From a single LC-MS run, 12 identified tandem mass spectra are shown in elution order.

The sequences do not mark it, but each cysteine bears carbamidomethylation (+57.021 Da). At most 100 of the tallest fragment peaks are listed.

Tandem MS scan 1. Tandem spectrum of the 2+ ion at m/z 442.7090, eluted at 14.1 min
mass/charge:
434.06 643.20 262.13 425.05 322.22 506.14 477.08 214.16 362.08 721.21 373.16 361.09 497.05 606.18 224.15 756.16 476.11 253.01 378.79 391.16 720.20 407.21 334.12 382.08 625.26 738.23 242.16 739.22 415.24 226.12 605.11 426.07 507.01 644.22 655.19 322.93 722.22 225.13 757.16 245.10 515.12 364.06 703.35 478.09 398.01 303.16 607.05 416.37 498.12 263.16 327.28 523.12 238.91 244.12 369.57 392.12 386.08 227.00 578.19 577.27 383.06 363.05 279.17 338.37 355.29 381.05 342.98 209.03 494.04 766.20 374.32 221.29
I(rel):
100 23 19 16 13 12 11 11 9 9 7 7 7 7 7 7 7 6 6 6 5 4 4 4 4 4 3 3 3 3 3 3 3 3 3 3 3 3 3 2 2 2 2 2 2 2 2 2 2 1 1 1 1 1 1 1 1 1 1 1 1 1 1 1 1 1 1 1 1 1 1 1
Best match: QLHDEDK
Est. probability: 99%
Species: Bacillus subtilis; Measured neutral mass: 883.403 Da; Residues whose order the peaks leave open: Q1-L2
Ions assigned: 214.16 (a2), 224.15 (b2-H2O), 242.16 (b2), 245.10 (y2-NH3), 262.13 (y2), 322.22 (y5^2), 361.09 (b3-H2O), 362.08 (b3-NH3), 363.05 (b3-NH3+i), 373.16 (y3-H2O), 374.32 (y3-H2O+i), 391.16 (y3), 392.12 (y3+i), 434.06 (precursor-H2O^2), 476.11 (b4-H2O), 477.08 (b4-NH3), 478.09 (b4-NH3+i), 506.14 (y4), 507.01 (y4+i), 605.11 (b5-H2O), 606.18 (b5-NH3), 607.05 (b5-NH3+i), 625.26 (y5-H2O), 643.20 (y5), 644.22 (y5+i), 720.20 (b6-H2O), 721.21 (b6-NH3), 722.22 (b6-NH3+i), 738.23 (b6)

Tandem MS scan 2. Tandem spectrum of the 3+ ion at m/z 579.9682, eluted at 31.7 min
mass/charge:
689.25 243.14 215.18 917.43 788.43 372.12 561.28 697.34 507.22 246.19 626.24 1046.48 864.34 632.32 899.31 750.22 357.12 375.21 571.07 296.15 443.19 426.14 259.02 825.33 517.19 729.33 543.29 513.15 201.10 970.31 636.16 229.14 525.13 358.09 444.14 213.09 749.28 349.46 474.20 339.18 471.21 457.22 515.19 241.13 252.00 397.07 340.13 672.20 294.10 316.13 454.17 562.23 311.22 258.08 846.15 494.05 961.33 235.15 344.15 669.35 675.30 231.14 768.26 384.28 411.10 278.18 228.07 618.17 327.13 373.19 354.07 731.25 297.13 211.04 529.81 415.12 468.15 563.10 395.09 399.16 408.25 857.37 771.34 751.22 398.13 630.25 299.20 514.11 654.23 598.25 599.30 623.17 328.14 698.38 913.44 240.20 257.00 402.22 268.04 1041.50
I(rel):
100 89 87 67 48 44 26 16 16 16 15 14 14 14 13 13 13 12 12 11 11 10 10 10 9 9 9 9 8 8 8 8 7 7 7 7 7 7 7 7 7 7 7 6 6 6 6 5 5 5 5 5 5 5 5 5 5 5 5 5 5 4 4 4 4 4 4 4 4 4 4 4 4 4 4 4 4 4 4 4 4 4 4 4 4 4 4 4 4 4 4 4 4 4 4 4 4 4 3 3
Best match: RVAEGIAAGYGAQAEFK
Est. probability: 90%
Species: Bacillus subtilis; Measured neutral mass: 1736.883 Da; Residues whose order the peaks leave open: R1-A3, E4-G5, G11-E15, F16-K17
Ions assigned: 228.07 (a2), 294.10 (y2), 327.13 (b3), 513.15 (b5), 514.11 (b5+i), 626.24 (b6), 697.34 (b7), 698.38 (b7+i), 750.22 (y7), 751.22 (y7+i), 768.26 (b8), 825.33 (b9), 913.44 (y8), 970.31 (y9), 1041.50 (y10)

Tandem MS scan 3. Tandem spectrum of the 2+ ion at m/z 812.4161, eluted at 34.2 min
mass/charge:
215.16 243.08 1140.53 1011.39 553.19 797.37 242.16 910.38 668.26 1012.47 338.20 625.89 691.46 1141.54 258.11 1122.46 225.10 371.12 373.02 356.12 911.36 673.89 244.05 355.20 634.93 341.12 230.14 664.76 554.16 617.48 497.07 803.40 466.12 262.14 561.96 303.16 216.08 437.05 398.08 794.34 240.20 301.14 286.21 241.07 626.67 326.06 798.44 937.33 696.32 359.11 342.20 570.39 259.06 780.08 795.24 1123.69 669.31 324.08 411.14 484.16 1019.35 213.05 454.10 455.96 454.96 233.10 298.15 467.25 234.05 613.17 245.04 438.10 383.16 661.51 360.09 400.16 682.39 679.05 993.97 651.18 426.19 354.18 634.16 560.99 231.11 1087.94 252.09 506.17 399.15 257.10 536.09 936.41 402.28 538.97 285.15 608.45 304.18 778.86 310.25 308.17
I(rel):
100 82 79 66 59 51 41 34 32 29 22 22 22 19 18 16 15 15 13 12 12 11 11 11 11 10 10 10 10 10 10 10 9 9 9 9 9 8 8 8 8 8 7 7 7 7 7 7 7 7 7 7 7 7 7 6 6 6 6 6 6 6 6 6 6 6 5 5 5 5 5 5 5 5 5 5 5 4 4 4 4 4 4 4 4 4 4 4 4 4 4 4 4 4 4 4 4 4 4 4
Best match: EILQETIEDSYKR
Est. probability: 99%
Species: Bacillus subtilis; Measured neutral mass: 1622.818 Da; Residues whose order the peaks leave open: E1-I2, S10-Y11, K12-R13
Ions assigned: 215.16 (a2), 225.10 (b2-H2O), 243.08 (b2), 285.15 (y2-H2O), 286.21 (y2-NH3), 303.16 (y2), 338.20 (b3-H2O), 356.12 (b3), 466.12 (y3 or b4-H2O), 484.16 (b4), 553.19 (y4), 554.16 (y4+i), 613.17 (b5), 625.89 (y10-H2O^2), 634.93 (y10^2), 668.26 (y5), 669.31 (y5+i), 691.46 (y11^2), 696.32 (b6-H2O), 797.37 (y6), 798.44 (y6+i), 803.40 (precursor-H2O^2), 910.38 (y7), 911.36 (y7+i), 1011.39 (y8), 1012.47 (y8+i), 1122.46 (y9-H2O), 1140.53 (y9), 1141.54 (y9+i)

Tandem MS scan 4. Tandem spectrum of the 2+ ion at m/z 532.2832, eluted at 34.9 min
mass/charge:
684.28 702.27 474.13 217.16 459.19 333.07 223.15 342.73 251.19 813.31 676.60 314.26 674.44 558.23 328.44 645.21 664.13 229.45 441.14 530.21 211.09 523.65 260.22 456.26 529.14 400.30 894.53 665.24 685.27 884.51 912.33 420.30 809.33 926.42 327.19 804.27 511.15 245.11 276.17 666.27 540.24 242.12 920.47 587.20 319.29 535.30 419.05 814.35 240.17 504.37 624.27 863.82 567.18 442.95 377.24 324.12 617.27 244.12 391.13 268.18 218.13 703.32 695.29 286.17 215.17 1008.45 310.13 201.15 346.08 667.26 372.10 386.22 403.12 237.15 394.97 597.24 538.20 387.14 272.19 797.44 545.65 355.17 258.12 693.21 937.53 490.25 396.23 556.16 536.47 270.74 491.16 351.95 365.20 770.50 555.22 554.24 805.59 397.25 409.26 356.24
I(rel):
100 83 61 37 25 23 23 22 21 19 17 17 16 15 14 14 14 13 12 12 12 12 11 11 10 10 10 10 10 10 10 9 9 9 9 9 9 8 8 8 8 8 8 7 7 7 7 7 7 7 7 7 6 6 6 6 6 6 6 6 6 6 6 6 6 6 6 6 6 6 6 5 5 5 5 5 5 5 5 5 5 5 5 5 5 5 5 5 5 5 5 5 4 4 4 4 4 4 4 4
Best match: HLYDFQLK
Est. probability: 90%
Species: Bacillus subtilis; Measured neutral mass: 1062.552 Da; Residues whose order the peaks leave open: Y3-D4, F5-Q6, L7-K8
Ions assigned: 223.15 (a2), 251.19 (b2), 260.22 (y2), 386.22 (a3), 396.23 (b3-H2O), 511.15 (b4-H2O), 529.14 (b4), 535.30 (y4), 804.27 (b6), 813.31 (y6), 814.35 (y6+i), 926.42 (y7)

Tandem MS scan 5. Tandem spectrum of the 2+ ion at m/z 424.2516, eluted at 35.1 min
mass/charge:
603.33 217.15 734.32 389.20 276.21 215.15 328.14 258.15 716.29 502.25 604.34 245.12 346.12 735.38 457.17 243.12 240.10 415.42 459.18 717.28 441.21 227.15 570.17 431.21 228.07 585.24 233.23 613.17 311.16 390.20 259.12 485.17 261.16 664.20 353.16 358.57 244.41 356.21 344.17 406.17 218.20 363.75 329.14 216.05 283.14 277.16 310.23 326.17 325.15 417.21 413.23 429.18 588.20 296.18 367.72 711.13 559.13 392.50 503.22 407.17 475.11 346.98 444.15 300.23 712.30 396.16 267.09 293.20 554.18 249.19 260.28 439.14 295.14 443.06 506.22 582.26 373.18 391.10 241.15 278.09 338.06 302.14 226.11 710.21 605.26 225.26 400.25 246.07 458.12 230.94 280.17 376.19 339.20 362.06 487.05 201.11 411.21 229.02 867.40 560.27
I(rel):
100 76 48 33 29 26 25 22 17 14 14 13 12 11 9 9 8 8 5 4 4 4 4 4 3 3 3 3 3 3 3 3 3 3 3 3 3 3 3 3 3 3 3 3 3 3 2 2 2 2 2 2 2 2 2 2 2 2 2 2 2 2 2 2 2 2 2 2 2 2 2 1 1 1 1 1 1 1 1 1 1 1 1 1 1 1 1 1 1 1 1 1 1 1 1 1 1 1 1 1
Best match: LMTLIEK
Est. probability: 99%
Species: Bacillus subtilis; Measured neutral mass: 846.489 Da; Residues whose order the peaks leave open: E6-K7
Ions assigned: 217.15 (a2), 227.15 (b2-H2O), 245.12 (b2), 258.15 (y2-H2O), 276.21 (y2), 328.14 (b3-H2O), 346.12 (b3), 389.20 (y3), 390.20 (y3+i), 431.21 (a4), 441.21 (b4-H2O), 459.18 (b4), 502.25 (y4), 503.22 (y4+i), 585.24 (y5-H2O), 603.33 (y5), 604.34 (y5+i), 716.29 (y6-H2O), 734.32 (y6), 735.38 (y6+i)

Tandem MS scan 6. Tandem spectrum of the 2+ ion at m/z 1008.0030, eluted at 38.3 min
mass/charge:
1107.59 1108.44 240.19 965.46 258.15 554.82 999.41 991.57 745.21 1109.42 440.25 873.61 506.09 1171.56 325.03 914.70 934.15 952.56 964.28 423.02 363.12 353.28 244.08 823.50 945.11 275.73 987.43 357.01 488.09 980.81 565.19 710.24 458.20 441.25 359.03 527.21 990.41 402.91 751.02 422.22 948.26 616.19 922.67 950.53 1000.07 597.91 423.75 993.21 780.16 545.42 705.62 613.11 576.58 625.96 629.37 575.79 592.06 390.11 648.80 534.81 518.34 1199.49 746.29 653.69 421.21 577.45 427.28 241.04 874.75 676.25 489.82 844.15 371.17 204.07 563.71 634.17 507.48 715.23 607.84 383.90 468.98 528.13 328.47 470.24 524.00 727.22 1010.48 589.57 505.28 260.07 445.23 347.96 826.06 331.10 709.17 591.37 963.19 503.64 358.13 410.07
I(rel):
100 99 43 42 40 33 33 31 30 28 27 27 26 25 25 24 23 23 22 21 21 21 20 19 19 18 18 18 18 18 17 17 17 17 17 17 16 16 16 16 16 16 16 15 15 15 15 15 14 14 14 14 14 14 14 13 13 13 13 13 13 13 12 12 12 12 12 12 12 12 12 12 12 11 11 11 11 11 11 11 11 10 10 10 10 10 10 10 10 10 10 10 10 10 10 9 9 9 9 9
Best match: EQLSWTYPHQEVTQIR
Est. probability: 99%
Species: Bacillus subtilis; Measured neutral mass: 2013.991 Da; Residues whose order the peaks leave open: E1-Q2, W5-Y7, Q10-R16
Ions assigned: 240.19 (b2-H2O), 258.15 (b2), 353.28 (b3-H2O), 371.17 (b3), 440.25 (b4-H2O), 458.20 (b4), 616.19 (y5 or a5), 745.21 (b6 or y6), 873.61 (y7), 874.75 (y7+i), 987.43 (b8-H2O), 999.41 (precursor-H2O^2), 1010.48 (y8), 1107.59 (y9)

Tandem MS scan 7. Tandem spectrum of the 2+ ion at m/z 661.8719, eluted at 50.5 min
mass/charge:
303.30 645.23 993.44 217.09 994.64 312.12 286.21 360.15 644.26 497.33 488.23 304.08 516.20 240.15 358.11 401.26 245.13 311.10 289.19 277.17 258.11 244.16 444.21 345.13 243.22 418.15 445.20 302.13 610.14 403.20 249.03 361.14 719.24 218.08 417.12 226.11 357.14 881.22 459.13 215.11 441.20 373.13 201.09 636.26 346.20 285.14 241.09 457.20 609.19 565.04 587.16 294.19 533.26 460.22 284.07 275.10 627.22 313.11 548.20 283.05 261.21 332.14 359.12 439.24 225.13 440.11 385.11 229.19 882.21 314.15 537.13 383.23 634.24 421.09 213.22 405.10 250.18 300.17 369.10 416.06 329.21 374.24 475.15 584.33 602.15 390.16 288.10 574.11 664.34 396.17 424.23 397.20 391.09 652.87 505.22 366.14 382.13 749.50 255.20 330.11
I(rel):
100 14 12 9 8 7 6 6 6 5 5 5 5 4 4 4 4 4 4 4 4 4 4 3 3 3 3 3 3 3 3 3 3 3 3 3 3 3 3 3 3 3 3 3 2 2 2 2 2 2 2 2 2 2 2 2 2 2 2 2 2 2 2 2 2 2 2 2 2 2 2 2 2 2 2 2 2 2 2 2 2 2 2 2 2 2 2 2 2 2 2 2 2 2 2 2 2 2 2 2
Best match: DTIPFLVFDKK
Est. probability: 90%
Species: Bacillus subtilis; Measured neutral mass: 1321.729 Da; Residues whose order the peaks leave open: D1-T2, P4-D9
Ions assigned: 217.09 (b2), 275.10 (y2), 302.13 (a3), 312.12 (b3-H2O), 993.44 (y8), 994.64 (y8+i)

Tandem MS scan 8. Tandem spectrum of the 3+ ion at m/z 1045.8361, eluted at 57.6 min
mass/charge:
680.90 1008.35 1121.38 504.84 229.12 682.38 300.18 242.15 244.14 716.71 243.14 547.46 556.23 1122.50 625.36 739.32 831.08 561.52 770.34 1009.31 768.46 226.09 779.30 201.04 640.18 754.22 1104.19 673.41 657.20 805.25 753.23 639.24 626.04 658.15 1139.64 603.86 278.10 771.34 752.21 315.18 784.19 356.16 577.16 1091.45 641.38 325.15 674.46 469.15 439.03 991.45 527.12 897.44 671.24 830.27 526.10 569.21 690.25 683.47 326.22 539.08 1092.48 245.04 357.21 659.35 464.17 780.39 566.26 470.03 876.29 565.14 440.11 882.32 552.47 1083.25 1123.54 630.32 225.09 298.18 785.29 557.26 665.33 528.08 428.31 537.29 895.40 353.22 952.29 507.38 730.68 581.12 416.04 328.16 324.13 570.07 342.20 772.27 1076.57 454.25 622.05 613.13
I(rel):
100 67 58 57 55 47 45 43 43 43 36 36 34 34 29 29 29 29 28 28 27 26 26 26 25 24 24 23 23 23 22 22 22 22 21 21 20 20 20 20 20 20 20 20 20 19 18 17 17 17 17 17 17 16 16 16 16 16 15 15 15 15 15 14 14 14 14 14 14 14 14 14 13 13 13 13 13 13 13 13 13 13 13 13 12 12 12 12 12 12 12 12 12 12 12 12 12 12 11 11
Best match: LQWHDVNDIQNLPMAPGDGHILDFMMK
Est. probability: 99%
Species: Bacillus subtilis; Measured neutral mass: 3134.486 Da; Residues whose order the peaks leave open: L1-Q2, W3-H4, D5-V6, N7-D8, P13-M14, P16-D18, G19-H20, F24-M25, M26-K27
Ions assigned: 225.09 (b2-NH3), 242.15 (b2), 278.10 (y2), 504.84 (b8^2), 556.23 (y4), 557.26 (y4+i), 565.14 (b4), 625.36 (b10^2), 671.24 (y5), 680.90 (y12^2), 682.38 (b11^2), 716.71 (y13^2), 779.30 (b6), 780.39 (b6+i), 830.27 (y15^2), 876.29 (b7-NH3), 897.44 (y7), 1008.35 (b8), 1009.31 (b8+i), 1091.45 (y9), 1092.48 (y9+i), 1121.38 (b9), 1122.50 (b9+i)

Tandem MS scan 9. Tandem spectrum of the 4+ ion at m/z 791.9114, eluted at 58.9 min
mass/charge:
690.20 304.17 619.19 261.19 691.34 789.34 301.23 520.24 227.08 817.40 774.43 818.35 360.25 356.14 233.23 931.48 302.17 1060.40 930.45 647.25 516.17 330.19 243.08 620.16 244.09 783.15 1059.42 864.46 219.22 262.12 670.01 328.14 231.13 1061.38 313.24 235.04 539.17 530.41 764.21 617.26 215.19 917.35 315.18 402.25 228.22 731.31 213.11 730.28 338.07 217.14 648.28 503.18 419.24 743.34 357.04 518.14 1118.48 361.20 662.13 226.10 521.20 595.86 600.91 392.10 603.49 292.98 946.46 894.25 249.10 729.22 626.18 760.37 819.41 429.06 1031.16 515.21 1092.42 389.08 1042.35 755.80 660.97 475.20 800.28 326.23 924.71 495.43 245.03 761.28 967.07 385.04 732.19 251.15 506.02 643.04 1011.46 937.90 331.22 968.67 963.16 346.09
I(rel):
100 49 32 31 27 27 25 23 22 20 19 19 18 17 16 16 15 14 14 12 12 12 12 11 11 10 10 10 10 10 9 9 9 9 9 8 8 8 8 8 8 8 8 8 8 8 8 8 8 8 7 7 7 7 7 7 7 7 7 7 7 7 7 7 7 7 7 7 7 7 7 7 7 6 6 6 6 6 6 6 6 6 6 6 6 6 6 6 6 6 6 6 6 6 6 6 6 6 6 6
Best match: LLEFSGLMGELQTGKLDTISNQVAVTDER
Est. probability: 99%
Species: Bacillus subtilis; Measured neutral mass: 3163.616 Da; Residues whose order the peaks leave open: F4-G6, M8-I19, E28-R29
Ions assigned: 227.08 (b2), 304.17 (y2), 328.14 (a3), 356.14 (b3), 419.24 (y3), 516.17 (y9^2), 520.24 (y4), 521.20 (y4+i), 619.19 (y5), 620.16 (y5+i), 647.25 (b6), 690.20 (y6), 691.34 (y6+i), 760.37 (b7), 789.34 (y7), 864.46 (y16-H2O^2), 917.35 (y8), 930.45 (b9-H2O), 1059.42 (b10-H2O), 1118.48 (y10)

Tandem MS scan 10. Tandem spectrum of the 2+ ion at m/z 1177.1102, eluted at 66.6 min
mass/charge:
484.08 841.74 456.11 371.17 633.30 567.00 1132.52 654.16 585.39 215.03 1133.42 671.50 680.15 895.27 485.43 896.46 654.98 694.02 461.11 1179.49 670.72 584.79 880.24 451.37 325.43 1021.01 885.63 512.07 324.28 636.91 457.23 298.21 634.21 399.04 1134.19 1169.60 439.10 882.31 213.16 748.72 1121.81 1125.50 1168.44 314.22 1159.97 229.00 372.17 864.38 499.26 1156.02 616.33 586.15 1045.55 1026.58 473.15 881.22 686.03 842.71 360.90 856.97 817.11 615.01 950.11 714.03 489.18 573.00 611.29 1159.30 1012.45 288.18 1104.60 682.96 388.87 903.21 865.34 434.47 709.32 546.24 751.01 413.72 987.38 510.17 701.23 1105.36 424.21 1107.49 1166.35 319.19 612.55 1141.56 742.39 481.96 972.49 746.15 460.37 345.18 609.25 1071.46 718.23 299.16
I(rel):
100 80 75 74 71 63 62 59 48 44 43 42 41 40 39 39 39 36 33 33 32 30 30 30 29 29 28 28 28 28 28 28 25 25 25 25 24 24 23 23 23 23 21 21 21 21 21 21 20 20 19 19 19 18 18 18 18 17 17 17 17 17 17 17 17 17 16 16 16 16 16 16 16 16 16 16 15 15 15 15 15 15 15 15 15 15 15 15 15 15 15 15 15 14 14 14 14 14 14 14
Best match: [Gln->pyro-Glu]-QMAGITSPLLHPNDFDFVVIR
Est. probability: 99%
Species: Bacillus subtilis; Measured neutral mass: 2352.206 Da; Residues whose order the peaks leave open: Q1-A3, P8-L9, P12-D14, F15-D16, F17-V19, I20-R21
Ions assigned: 215.03 (a2), 288.18 (y2), 314.22 (b3), 371.17 (b4), 372.17 (b4+i), 484.08 (b5), 585.39 (b6), 616.33 (y5-NH3), 633.30 (y5), 634.21 (y5+i), 654.16 (b7-H2O), 680.15 (y11^2), 841.74 (y14^2), 864.38 (b9-H2O), 882.31 (b9), 895.27 (y7), 1107.49 (y9-NH3), 1132.52 (b11), 1133.42 (b11+i)

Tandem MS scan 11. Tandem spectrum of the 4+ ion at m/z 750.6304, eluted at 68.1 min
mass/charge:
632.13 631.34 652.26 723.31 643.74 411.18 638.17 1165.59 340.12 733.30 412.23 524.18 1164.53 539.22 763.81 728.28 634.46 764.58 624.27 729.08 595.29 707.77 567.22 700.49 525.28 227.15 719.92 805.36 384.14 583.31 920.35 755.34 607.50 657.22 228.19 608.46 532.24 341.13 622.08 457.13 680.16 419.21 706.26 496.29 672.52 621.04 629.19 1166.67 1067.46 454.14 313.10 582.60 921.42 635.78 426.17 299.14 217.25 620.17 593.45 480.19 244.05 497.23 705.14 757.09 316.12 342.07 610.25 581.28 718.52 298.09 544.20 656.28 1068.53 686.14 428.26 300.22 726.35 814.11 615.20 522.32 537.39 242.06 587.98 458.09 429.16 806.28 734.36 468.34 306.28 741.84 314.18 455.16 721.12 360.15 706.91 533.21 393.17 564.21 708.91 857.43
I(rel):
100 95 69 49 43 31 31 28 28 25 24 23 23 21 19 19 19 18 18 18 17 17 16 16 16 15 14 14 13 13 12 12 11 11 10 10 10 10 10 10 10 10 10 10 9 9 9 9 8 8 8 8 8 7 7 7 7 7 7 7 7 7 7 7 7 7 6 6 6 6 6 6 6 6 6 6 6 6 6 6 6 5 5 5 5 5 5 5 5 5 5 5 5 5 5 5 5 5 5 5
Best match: LGEEMFQHQNAIGAVLPPFDSWLLMR
Est. probability: 99%
Species: Bacillus subtilis; Measured neutral mass: 2998.492 Da; Residues whose order the peaks leave open: L1-A11, I12-G13, A14-L16, M25-R26
Ions assigned: 306.28 (y2), 411.18 (b4-H2O), 419.21 (y3), 532.24 (y4), 533.21 (y4+i), 631.34 (y10^2), 643.74 (b11^2), 718.52 (y5), 728.28 (b13^2), 805.36 (y6), 806.28 (y6+i), 920.35 (y7), 921.42 (y7+i), 1067.46 (y8), 1068.53 (y8+i), 1164.53 (y9)

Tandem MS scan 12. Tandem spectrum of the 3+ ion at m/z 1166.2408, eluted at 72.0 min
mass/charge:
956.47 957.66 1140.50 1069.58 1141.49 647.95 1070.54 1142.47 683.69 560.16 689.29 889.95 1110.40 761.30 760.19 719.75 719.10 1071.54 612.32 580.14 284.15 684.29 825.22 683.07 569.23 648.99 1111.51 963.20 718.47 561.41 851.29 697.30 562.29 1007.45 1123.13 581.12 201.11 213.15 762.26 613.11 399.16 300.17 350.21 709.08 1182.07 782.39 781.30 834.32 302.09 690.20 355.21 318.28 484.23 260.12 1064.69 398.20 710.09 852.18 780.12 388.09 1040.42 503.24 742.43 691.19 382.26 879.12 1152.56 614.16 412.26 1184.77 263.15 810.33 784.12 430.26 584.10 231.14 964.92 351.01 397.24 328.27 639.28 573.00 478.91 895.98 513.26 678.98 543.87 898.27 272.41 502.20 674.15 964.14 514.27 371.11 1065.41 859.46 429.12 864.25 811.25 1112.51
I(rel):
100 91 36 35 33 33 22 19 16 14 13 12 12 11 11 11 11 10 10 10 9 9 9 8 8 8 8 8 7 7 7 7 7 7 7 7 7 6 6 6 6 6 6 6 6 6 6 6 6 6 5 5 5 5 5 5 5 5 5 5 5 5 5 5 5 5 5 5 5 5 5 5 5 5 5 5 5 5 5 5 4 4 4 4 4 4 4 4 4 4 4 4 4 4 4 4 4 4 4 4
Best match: APVNSDYTDFLAAAETESFDVIALPVAEGDQLK
Est. probability: 90%
Species: Bacillus subtilis; Measured neutral mass: 3495.701 Da; Residues whose order the peaks leave open: A1-N4, S5-D6, Y7-D9, A13-I22, D30-Q31, L32-K33
Ions assigned: 260.12 (y2), 382.26 (b4), 503.24 (y4), 560.16 (y5), 584.10 (b6), 612.32 (b11^2), 647.95 (b12^2), 689.29 (y6), 690.20 (y6+i), 760.19 (y7), 859.46 (y8), 956.47 (y9), 963.20 (b9), 964.14 (b9+i), 1069.58 (y10), 1070.54 (y10+i), 1110.40 (b10), 1111.51 (b10+i), 1140.50 (y11)

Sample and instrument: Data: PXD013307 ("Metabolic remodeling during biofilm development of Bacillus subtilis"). Taxonomy: Bacillus subtilis subsp. subtilis NCIB 3610 = ATCC 6051 = DSM 10. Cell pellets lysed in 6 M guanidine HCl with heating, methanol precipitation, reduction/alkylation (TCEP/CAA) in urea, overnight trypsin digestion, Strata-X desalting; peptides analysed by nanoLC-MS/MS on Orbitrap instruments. Sample conditions: strain: NCIB 3610; material: pellicle biofilm cells; time: 28 h. The digest was prepared with trypsin. Fragmentation was done with HCD. Expect fragment mass errors of up to 0.5 m/z.